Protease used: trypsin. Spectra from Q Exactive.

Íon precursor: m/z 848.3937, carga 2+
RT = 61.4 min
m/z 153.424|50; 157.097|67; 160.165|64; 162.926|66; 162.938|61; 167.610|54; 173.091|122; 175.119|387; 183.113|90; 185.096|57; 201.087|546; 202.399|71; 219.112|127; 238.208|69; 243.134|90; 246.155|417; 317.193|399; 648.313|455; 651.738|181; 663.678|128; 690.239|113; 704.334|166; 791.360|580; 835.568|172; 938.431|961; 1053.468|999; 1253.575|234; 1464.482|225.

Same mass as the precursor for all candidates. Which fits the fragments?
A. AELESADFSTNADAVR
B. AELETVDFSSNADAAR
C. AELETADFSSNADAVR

B, AELETVDFSSNADAAR. Per candidate, the matched b and y ions number 3 for A, 9 for B and 3 for C.

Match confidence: 99%
Matched peaks:
- y10, 1053.468
- y9, 938.431
- y8, 791.360
- b2, 201.087
- y2, 246.155
- y3, 317.193
- y1, 175.119
- y12, 1253.575
- y7, 704.334
- a2, 173.091
- internal EL, 243.134